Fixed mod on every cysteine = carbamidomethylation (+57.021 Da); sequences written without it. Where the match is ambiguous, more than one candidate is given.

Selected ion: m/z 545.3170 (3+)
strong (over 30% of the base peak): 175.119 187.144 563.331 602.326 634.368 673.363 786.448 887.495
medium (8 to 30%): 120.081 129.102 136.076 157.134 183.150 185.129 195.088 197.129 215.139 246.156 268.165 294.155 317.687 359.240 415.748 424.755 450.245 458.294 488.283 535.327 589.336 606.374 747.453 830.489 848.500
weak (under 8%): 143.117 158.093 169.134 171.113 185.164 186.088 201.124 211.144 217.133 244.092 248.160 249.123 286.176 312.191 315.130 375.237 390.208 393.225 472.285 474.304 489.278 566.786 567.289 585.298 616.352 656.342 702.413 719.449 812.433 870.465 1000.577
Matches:
* HGVVGLALTLANELAR | 99%
Molecular formula: C72H124N22O21 | Precursor mass error: -1.2 ppm | Explained intensity: 80% | Bonds covered: 14 of 15 | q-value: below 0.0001 | Protein: Carveol dehydrogenase ((+)-trans-carveol dehydrogenase) (CDH) (FRAAL3298, Q0RKL5) | Observed mass: 1632.929 Da | Order not shown by the fragments: H1-G2
Peak labels: 175.119 y(1); 246.156 y(2); 359.240 y(3); 488.283 y(4); 602.326 y(5); 673.363 y(6); 786.448 y(7); 887.495 y(8); 1000.577 y(9); 195.088 b(2); 294.155 b(3); 393.225 b(4); 450.245 b(5); 563.331 b(6); 634.368 b(7); 317.687 b(7)++; 747.453 b(8); 848.500 b(9); 424.755 b(9)++; 158.093 y(1)-NH3; 585.298 y(5)-NH3; 656.342 y(6)-NH3; 870.465 y(8)-NH3; 616.352 b(7)-H2O; 830.489 b(9)-H2O; 415.748 b(9)-H2O++; 472.285 b(10)-H2O++; 606.374 a(7); 143.117 GL-CO internal; 157.134 LA-CO internal; 171.113 GL internal; 185.129 LA internal; 186.088 AN internal; 187.144 LT-CO internal; 197.129 LT-H2O internal; 215.139 LT internal; 244.092 NE internal; 268.165 ALT-H2O internal; 286.176 ALT internal; 315.130 ANE internal

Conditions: The sample was prepared from Frankia alni ACN14a. Recorded for this sample: strain: ACN14a. Enzyme: trypsin. Acquisition was done on Q Exactive.